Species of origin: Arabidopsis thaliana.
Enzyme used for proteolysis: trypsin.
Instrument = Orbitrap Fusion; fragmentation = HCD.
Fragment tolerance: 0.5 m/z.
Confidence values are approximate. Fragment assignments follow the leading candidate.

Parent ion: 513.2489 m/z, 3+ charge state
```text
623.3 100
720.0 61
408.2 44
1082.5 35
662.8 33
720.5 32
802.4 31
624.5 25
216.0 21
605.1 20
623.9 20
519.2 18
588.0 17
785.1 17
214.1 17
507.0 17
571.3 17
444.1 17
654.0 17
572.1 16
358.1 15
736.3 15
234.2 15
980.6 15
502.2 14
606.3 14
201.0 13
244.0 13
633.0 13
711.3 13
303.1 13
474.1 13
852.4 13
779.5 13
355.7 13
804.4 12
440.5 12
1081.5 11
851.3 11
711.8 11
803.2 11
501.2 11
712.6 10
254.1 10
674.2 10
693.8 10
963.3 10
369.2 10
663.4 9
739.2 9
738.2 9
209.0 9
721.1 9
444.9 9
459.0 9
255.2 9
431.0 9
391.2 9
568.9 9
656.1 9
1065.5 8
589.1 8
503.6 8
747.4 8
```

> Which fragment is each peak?
623.3 [y6], 720.0 [y13 2+], 408.2 [y4], 662.8 [y12 2+], 802.4 [b7], 214.1 [b2], 736.3 [y7], 234.2 [y2], 980.6 [y9], 1081.5 [y10], 851.3 [y8], 391.2 [y4-NH3]

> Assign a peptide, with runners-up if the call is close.
* VNDKTEDLSQSSSK | confident, 99%

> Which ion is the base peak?
The signal at m/z 623.3 is annotated y6: the last 6 residues (SQSSSK), charge 1+.

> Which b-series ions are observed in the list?
b2 and b7.

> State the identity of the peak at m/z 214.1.
m/z 214.1 is identified as b2, representing the first 2 residues (VN), charge 1+.

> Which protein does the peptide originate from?
(thale cress) hypothetical protein (AT9943_LOCUS17149, A0A7G2F241), residues 780 to 793 (shared; other genes: 8).